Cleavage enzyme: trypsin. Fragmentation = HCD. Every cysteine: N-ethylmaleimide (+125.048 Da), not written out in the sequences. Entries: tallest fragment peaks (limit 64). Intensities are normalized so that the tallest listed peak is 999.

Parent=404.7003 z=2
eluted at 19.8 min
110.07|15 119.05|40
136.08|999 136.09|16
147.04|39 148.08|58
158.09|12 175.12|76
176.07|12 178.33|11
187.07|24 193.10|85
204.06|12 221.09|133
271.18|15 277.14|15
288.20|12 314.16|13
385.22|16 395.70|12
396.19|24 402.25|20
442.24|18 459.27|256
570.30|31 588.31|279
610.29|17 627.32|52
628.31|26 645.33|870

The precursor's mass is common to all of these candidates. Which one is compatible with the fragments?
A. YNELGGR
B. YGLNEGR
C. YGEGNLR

YGEGNLR, listed as C. Matched b and y ion counts: 3 for A, 4 for B and 7 for C.

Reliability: 0.99
Fragment annotation:
mz,ion
136.08,Imm-Y
158.09,y1-17
175.12,y1
187.07,int(GE)
193.10,a2
221.09,b2
271.18,y2-17
288.20,y2
314.16,y6-18^2+
385.22,y3-17
395.70,precursor-18^2+
396.19,precursor-17^2+
402.25,y3
442.24,y4-17
459.27,y4
570.30,y5-18
588.31,y5
627.32,y6-18
628.31,y6-17
645.33,y6